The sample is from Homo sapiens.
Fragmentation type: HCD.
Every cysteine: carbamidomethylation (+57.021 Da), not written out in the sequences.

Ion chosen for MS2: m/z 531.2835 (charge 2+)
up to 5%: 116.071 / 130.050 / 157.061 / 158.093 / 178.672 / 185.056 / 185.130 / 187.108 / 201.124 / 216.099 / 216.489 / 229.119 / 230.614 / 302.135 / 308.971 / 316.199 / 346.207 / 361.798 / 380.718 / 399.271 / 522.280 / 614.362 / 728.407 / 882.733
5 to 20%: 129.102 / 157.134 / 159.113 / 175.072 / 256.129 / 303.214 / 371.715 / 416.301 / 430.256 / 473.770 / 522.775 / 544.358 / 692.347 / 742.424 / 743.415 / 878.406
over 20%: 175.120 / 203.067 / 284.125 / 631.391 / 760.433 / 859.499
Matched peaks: y1 at 175.120; y2 at 303.214; y3 at 416.301; y4 at 544.358; y5 at 631.391; y5^2 at 316.199; y6 at 760.433; y6^2 at 380.718; y7 at 859.499; y7^2 at 430.256; y8^2 at 473.770; b2 at 203.067; b3 at 302.135; y1-17 at 158.093; y3-17 at 399.271; y5-17 at 614.362; y6-18 at 742.424; y6-18^2 at 371.715; b2-18 at 185.056; b3-18 at 284.125; a2 at 175.072; precursor-18^2 at 522.280; precursor-17^2 at 522.775; int SV-28 at 159.113; int SV at 187.108; int VE-28 at 201.124; int SQ at 216.099; int VE at 229.119
Candidates, best first:
1. DSVESQLKR, probability 99%
Modified residues: none
Molecular formula: C43H76N14O17
Precursor mass error: +1.1 ppm
Matched intensity: 83%
Source protein: EEIG family member 2 (EEIG2, Q5T8I3)
Organism: Homo sapiens
Precursor neutral mass: 1060.552 Da